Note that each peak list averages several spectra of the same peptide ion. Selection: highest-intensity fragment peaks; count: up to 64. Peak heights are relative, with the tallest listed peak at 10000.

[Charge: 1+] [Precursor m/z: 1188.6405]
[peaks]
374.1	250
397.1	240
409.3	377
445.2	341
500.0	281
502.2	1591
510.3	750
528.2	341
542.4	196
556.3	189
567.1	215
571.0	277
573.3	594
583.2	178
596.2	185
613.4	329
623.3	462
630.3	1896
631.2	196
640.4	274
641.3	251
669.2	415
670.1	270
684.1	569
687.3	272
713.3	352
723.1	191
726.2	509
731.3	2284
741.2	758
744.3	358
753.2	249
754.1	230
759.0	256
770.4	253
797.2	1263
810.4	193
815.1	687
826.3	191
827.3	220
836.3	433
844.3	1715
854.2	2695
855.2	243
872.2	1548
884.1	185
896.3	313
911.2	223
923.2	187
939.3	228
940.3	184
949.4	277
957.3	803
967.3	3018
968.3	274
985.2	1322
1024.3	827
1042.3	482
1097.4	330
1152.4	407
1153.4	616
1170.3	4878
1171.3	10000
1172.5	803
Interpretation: C[Carbamidomethyl]AIITGAGAGIGK
Estimated probability: 0.99
Elemental formula: C50H89N15O16S
Monoisotopic mass: 1187.6332 Da
Cleavages seen: 5 of 12
Source protein: 7alpha-hydroxysteroid dehydrogenase (hdhA, P0AET8)
Interpreted peaks:
- y6, 502.2
- y8, 630.3
- y8 13C, 631.2
- y9, 731.3
- b9-18, 797.2
- y10 or a10, 844.3
- b10-18, 854.2
- b10-18 13C, 855.2
- b10, 872.2
- y11 or a11, 957.3
- b11-18, 967.3
- b11-18 13C, 968.3
- b11, 985.2
- b12-18, 1024.3
- precursor-18, 1170.3
- precursor-17, 1171.3

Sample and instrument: Sample source (organism): Escherichia coli. MS/MS fragmentation: CID. Fragment m/z values are accurate only to about 0.5.